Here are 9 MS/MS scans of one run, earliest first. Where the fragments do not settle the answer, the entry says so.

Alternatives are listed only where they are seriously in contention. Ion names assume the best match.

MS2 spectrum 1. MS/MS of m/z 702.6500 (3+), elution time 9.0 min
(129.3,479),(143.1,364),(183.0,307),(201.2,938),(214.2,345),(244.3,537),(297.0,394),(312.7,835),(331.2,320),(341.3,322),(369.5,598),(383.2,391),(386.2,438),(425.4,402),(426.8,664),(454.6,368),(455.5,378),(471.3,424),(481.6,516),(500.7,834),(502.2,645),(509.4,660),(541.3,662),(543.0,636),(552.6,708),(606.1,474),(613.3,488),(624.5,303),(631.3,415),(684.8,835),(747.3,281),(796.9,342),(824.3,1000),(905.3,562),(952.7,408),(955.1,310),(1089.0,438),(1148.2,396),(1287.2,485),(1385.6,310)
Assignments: no ion series assigned
Ranked matches: not identified

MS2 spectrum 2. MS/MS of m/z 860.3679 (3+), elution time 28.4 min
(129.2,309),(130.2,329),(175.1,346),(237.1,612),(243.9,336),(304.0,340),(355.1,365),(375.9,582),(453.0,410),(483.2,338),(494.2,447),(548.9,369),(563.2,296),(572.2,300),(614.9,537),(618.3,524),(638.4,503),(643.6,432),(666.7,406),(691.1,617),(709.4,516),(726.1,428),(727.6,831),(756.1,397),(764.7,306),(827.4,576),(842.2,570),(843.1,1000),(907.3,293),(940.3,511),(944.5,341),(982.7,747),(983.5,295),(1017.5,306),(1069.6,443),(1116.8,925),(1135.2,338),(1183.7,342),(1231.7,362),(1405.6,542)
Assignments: no ion series assigned
Ranked matches: unknown

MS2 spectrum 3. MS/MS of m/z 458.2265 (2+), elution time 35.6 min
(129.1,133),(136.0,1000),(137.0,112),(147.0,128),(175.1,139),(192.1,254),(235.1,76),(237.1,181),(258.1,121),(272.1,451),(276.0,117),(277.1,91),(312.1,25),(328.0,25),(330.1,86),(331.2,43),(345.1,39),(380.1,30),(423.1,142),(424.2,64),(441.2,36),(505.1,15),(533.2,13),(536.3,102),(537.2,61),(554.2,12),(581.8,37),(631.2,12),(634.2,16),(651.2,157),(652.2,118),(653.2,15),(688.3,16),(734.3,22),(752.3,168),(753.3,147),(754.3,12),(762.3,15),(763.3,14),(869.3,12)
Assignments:
| m/z | ion |
|---|---|
| 147.0 | y1 +K |
| 276.0 | y2 +E |
| 423.1 | y3 +F |
| 536.3 | y4 +L |
| 651.2 | y5 +D |
| 752.3 | y6 +T |
| 380.1 | b3 +YTD |
| 129.1 | y1-H2O |
| 258.1 | y2-H2O |
| 734.3 | y6-H2O |
| 237.1 | a2 |
Ranked matches: {"YTDLFEK": "secure, 98%"}
Modifications: none; Chemical formula: C43H62N8O14; Intensity explained: 31%

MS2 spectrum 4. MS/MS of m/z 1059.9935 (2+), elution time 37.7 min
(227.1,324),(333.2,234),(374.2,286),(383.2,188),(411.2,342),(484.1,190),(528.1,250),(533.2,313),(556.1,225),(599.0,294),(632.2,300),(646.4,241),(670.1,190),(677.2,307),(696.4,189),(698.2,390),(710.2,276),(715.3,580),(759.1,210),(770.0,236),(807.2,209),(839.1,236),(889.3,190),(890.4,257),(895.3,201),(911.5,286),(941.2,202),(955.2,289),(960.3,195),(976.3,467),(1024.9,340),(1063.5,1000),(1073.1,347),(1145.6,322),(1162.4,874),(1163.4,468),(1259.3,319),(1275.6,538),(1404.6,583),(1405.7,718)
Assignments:
| m/z | ion |
|---|---|
| 333.2 | y3 +SVK |
| 646.4 | y6 +QNA |
| 889.3 | y8 +DQ |
| 976.3 | y9 +S |
| 1063.5 | y10 +S |
| 1162.4 | y11 +V |
| 1275.6 | y12 +I |
| 1404.6 | y13 +E |
| 715.3 | b7 |
| 484.1 | b5-H2O |
| 698.2 | b7-NH3 |
| 1163.4 | y11 isotope |
Ranked matches: {"GGEEENVEIVSSDQQNASVK": "probable, 90%"}
Modifications: none; Chemical formula: C85H139N25O38; Intensity explained: 42%

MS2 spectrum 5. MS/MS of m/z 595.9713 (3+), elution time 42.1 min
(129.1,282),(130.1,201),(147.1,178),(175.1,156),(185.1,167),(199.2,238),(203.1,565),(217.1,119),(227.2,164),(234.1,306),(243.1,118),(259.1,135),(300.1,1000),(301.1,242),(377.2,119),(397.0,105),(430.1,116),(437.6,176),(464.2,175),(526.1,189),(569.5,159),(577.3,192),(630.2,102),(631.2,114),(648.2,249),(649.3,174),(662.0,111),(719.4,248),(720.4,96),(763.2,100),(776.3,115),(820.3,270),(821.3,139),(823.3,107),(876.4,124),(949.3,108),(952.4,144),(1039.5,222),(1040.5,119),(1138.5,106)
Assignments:
| m/z | ion |
|---|---|
| 147.1 | y1 +K |
| 203.1 | y3++ +EK |
| 952.4 | y7 |
| 1039.5 | y8 +S |
| 1138.5 | y9 +V |
| 662.0 | y11++ +AL |
| 763.2 | y13++ +TT |
| 464.2 | b4 |
| 648.2 | b6 +AL |
| 820.3 | b14++ |
| 129.1 | y1-H2O |
| 630.2 | b6-H2O |
| 631.2 | b6-NH3 |
| 234.1 | a2 |
| 1040.5 | y8 isotope |
Ranked matches: {"NFTTALVSYQEQEKK": "probable, 85%"}
Modifications: none; Chemical formula: C79H124N20O27; Intensity explained: 39%

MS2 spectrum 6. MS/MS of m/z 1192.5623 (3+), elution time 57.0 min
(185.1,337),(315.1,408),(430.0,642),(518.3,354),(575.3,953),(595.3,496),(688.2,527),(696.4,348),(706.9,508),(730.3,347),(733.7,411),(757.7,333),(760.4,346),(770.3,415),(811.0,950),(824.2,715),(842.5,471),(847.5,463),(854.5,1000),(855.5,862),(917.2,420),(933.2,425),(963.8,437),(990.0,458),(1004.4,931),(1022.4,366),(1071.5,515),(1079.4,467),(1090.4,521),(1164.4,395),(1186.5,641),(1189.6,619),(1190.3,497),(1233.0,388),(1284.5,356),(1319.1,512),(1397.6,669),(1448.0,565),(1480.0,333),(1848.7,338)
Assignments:
| m/z | ion |
|---|---|
| 575.3 | y5 |
| 688.2 | y6 +I |
| 917.2 | y9 +GTA |
| 1004.4 | y10 +S |
| 1189.6 | y12 +NA |
| 595.3 | y12++ |
| 1848.7 | y19 |
| 1090.4 | y23++ |
| 1319.1 | y27++ |
| 842.5 | b9 |
| 1397.6 | b14 |
| 1071.5 | b22++ |
| 1186.5 | precursor-H2O+++ |
Ranked matches: {"EGGGRNLGTPSELESTAAVAEDGSTNASGTAIQDQGK": "probable, 90%"}
Modifications: none; Chemical formula: C143H235N45O62; Intensity explained: 37%; Source protein: protein PRRC2C isoform X1 (prrc2c.L, A0A8J0UXG1)

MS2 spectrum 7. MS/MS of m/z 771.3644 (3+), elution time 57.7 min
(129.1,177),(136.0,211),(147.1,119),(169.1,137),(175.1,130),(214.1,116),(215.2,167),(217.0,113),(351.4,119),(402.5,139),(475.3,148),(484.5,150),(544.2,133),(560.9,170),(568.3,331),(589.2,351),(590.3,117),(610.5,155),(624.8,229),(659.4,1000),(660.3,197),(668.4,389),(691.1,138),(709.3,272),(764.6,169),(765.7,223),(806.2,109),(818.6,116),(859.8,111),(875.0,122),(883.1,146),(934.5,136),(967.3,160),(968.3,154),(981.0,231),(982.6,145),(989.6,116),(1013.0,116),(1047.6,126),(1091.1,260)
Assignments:
| m/z | ion |
|---|---|
| 967.3 | b9 |
| 484.5 | b9++ |
| 568.3 | b11++ +PA |
| 624.8 | b12++ +I |
| 668.4 | b13++ +S |
| 875.0 | b17++ |
| 659.4 | b13-H2O++ |
| 981.0 | b19-H2O++ |
| 765.7 | precursor-H2O+++ |
| 136.0 | immonium Y |
Ranked matches: {"HSGNIGHTYPAISVVNTDDDLS": "probable, 90%"}
Modifications: none; Chemical formula: C98H150N28O37; Intensity explained: 40%

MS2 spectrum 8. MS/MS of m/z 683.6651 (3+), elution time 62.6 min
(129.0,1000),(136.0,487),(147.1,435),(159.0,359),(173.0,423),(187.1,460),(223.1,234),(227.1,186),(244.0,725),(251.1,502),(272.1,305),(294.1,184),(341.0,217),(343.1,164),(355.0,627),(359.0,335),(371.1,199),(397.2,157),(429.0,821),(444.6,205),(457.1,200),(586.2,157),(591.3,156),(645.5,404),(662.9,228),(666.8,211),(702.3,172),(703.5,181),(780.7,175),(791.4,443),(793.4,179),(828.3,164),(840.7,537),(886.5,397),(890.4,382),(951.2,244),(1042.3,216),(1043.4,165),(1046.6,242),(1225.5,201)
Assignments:
| m/z | ion |
|---|---|
| 147.1 | y1 +K |
| 294.1 | y2 +F |
| 457.1 | y3 +Y |
| 828.3 | y6 +IEE |
| 1042.3 | y8 +DV |
| 793.4 | y13++ |
| 591.3 | y15+++ +GK |
| 645.5 | y16+++ +Y |
| 341.0 | b6++ |
| 129.0 | y1-H2O |
| 791.4 | b7-NH3 |
| 251.1 | a2 |
| 136.0 | immonium Y |
| 1043.4 | y8 isotope |
Ranked matches: {"DYGKESQAKDVIEEYFK": "secure, 98%"}
Modifications: none; Chemical formula: C92H137N21O32; Intensity explained: 36%

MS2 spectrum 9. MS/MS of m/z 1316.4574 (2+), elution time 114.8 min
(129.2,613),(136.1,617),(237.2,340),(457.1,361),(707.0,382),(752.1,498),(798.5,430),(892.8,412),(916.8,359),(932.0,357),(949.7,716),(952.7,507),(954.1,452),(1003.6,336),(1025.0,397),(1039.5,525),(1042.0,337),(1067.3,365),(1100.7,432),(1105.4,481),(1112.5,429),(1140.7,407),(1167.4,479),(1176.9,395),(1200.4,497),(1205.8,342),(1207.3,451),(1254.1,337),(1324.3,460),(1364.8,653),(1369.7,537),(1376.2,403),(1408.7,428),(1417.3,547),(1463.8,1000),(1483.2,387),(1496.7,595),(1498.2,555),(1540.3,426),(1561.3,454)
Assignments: no ion series assigned
Ranked matches: not identified

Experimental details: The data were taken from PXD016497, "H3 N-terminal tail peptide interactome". Species of origin: Xenopus laevis. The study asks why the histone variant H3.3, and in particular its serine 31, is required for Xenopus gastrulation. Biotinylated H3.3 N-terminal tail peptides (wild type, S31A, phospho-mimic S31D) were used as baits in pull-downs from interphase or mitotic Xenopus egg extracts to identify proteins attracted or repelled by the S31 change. Recorded for this sample: material: egg extract; extract: biotinylated H3.3 N-terminal tail peptide pull-down, streptavidin beads. Cleavage enzyme: trypsin. Fragmentation was carried out by HCD, with Orbitrap Fusion as the instrument. Fragments were measured at unit resolution, so match them within 0.5 m/z.